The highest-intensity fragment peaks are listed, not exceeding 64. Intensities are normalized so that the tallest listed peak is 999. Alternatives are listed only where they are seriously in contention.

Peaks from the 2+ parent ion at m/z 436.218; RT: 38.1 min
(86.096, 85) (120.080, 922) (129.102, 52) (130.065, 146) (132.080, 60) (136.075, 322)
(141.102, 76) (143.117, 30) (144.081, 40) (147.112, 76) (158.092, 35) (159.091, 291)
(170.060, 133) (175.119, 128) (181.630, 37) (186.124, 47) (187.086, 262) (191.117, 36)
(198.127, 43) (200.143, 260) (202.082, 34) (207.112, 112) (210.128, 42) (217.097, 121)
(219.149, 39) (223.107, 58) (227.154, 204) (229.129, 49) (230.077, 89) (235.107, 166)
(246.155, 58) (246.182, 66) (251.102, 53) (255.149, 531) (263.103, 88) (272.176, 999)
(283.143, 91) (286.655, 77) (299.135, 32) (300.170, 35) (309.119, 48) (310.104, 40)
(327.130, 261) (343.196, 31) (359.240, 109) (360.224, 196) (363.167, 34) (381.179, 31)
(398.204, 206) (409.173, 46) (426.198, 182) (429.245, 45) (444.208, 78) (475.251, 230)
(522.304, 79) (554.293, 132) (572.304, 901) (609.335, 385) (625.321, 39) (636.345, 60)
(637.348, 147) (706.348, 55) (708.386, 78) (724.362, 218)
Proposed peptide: FDSYIAR - 99%
Calculated monoisotopic mass: 870.4236 Da | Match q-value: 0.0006 | Observed mass: 870.421 Da
Peak annotations:
(86.096, 85) [immonium L/I] (120.080, 922) [immonium F] (129.102, 52) [?] (130.065, 146) [?] (132.080, 60) [?] (136.075, 322) [immonium Y]
(141.102, 76) [?] (143.117, 30) [?] (144.081, 40) [?] (147.112, 76) [?] (158.092, 35) [y1-NH3] (159.091, 291) [?]
(170.060, 133) [?] (175.119, 128) [y1] (181.630, 37) [?] (186.124, 47) [?] (187.086, 262) [?] (191.117, 36) [?]
(198.127, 43) [?] (200.143, 260) [?] (202.082, 34) [?] (207.112, 112) [?] (210.128, 42) [?] (217.097, 121) [?]
(219.149, 39) [?] (223.107, 58) [?] (227.154, 204) [?] (229.129, 49) [y2-NH3] (230.077, 89) [?] (235.107, 166) [a2]
(246.155, 58) [y2] (246.182, 66) [?] (251.102, 53) [?] (255.149, 531) [?] (263.103, 88) [b2] (272.176, 999) [?]
(283.143, 91) [?] (286.655, 77) [?] (299.135, 32) [?] (300.170, 35) [?] (309.119, 48) [?] (310.104, 40) [?]
(327.130, 261) [?] (343.196, 31) [?] (359.240, 109) [y3] (360.224, 196) [?] (363.167, 34) [?] (381.179, 31) [?]
(398.204, 206) [?] (409.173, 46) [?] (426.198, 182) [?] (429.245, 45) [?] (444.208, 78) [?] (475.251, 230) [?]
(522.304, 79) [y4] (554.293, 132) [?] (572.304, 901) [?] (609.335, 385) [y5] (625.321, 39) [?] (636.345, 60) [?]
(637.348, 147) [?] (706.348, 55) [y6-H2O] (708.386, 78) [?] (724.362, 218) [y6]

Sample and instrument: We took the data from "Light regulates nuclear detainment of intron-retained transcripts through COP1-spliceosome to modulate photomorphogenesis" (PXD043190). The sample under study is from Arabidopsis thaliana. Conditions of this sample: genotype: DCS2 overexpression (YFP tag); treatment: immunoprecipitation bait DCS2 (YFP tag). Digestion was done with trypsin. MS instrument: Orbitrap Fusion | fragmentation: HCD.